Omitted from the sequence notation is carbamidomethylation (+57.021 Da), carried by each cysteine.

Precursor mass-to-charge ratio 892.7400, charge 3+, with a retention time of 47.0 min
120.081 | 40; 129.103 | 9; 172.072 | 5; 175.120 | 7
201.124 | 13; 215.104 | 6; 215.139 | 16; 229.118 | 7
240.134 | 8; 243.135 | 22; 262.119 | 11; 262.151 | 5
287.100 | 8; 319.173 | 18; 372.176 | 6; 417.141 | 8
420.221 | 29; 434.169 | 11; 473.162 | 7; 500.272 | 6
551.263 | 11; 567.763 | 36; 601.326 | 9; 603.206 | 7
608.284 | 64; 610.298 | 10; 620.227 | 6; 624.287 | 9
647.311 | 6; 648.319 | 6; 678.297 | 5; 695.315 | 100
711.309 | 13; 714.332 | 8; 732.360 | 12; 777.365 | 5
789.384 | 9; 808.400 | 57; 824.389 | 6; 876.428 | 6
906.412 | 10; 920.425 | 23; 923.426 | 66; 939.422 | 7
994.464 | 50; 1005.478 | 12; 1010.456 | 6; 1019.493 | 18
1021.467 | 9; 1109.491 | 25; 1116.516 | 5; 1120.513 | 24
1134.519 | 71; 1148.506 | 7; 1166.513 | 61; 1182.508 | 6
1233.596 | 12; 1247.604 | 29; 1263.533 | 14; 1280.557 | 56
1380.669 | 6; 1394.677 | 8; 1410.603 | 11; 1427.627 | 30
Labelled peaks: 120.08 (Imm-F), 172.07 (internal NG), 175.12 (y1), 201.12 (internal LS), 215.10 (internal VD), 215.14 (internal TL), 229.12 (internal DI), 262.12 (internal FN), 262.15 (y2), 287.10 (internal NGD), 319.17 (y3), 420.22 (y4), 434.17 (internal FNGD), 551.26 (y5), 608.28 (y6), 695.32 (y7), 808.40 (y8), 923.43 (y9), 994.46 (y10), 1109.49 (y11), 1148.51 (y12-H2O), 1166.51 (y12), 1263.53 (y13-NH3), 1280.56 (y13), 1410.60 (y14-NH3), 1427.63 (y14)
Putative peptide: DTLRTMGM(+15.99)VDIFNGDADLSGMTGSR
Certainty: tentative, 60%
Next best: DTLRTM(+15.99)GMVDIFNGDADLSGMTGSR (tentative, 40%)
From protein: Serpin B3 (SERPINB3, P29508)
Protein positions: 297-321

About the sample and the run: Species sampled: Homo sapiens. The protease used was trypsin. Fragmentation = HCD.